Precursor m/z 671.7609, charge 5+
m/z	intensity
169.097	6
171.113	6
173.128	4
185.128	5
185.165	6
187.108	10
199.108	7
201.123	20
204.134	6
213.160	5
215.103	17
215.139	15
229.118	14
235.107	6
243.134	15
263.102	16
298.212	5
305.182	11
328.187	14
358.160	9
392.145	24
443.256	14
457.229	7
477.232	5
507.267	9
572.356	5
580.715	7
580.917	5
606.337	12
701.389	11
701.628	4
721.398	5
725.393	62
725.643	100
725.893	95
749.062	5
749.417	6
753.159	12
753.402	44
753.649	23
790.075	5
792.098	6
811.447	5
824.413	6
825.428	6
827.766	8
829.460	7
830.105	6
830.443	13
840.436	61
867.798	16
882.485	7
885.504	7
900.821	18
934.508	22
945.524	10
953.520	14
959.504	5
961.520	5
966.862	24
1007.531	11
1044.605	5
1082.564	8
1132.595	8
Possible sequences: {"VDLEPTVIDEVRTGTYRQLFHPEQLITGK": 0.90}
Modified residues: none
Error: +1.8 ppm
Matched intensity: 23%
Order taken from the database: V1-D2, D9-H21, P22-I26, G28-K29
Peak labels:
- a2, 187.108
- y4-NH3²⁺, 201.123
- y2, 204.134
- b2, 215.103
- y3, 305.182
- b3, 328.187
- int DLE, 358.160
- y8²⁺, 443.256
- b4, 457.229
- y21³⁺, 830.105
- y21³⁺+i, 830.443
- y22³⁺, 867.798
- y8, 885.504
- y23³⁺, 900.821
- y24³⁺, 934.508
- y25³⁺, 966.862

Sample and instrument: Taxon: Homo sapiens. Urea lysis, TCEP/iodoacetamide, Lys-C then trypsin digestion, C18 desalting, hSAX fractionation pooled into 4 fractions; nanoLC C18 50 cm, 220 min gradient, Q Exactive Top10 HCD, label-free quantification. Sample conditions: strain: NB4; material: cells; medium: RPMI-1640; method: label-free nanoLC-MS/MS, Q Exactive, Top10 HCD. Acquired with HCD fragmentation.